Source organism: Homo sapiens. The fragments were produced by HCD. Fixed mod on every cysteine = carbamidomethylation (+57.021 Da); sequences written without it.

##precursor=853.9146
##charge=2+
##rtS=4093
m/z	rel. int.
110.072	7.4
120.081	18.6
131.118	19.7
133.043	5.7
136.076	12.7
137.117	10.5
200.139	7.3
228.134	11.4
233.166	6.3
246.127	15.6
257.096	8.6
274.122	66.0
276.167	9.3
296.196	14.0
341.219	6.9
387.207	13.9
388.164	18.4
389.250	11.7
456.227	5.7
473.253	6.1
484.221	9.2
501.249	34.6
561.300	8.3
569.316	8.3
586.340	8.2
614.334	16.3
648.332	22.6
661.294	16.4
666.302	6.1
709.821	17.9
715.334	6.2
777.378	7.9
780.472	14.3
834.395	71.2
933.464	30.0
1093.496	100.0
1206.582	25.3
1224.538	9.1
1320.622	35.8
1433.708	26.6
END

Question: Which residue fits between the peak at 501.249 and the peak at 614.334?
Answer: The gap amounts to 113.085; the matching residue is leucine or isoleucine (L/I) at residue mass 113.084.

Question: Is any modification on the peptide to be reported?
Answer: Nope.

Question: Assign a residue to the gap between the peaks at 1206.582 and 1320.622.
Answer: The step is 114.040; asparagine (N) has residue mass 114.043 and matches it.

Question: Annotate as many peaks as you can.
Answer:
133.043 → immonium C(cam)
200.139 → int(LN-CO)
228.134 → int(LN)
246.127 → a2
274.122 → b2
341.219 → int(LNI)
387.207 → b3
388.164 → int(CLN)
389.250 → y3
473.253 → a4
484.221 → b4-NH3
501.249 → b4
561.300 → y5
586.340 → a5
614.334 → b5
648.332 → y6
777.378 → y7
834.395 → y8
933.464 → y9
1093.496 → y10
1206.582 → y11
1320.622 → y12
1433.708 → y13

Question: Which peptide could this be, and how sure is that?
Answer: {"LCLNICVGESGDRLT": "high"}